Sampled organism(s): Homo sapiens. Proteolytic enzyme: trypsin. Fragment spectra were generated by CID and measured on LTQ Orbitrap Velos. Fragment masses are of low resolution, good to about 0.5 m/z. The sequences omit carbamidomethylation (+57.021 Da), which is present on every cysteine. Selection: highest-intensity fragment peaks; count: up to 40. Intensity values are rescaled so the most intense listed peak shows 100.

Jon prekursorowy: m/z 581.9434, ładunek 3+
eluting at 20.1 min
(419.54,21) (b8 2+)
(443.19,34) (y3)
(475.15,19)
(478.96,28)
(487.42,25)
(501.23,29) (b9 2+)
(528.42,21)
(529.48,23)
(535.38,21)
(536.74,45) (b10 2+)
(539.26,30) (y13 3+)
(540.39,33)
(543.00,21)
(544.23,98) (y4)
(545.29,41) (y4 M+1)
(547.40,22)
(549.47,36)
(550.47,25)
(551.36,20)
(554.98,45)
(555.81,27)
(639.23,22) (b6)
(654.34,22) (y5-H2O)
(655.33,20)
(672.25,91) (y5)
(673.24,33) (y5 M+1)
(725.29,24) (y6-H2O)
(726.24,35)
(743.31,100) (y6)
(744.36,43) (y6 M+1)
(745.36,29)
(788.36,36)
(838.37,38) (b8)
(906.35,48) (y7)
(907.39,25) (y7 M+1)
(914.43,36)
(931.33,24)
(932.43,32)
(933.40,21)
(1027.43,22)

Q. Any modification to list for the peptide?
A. Yes (a heavy SILAC label on K3 and a heavy SILAC label on K15).

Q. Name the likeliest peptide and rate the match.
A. {"AGK(+8.01)VDCQAYAQTCQK(+8.01)": 0.99}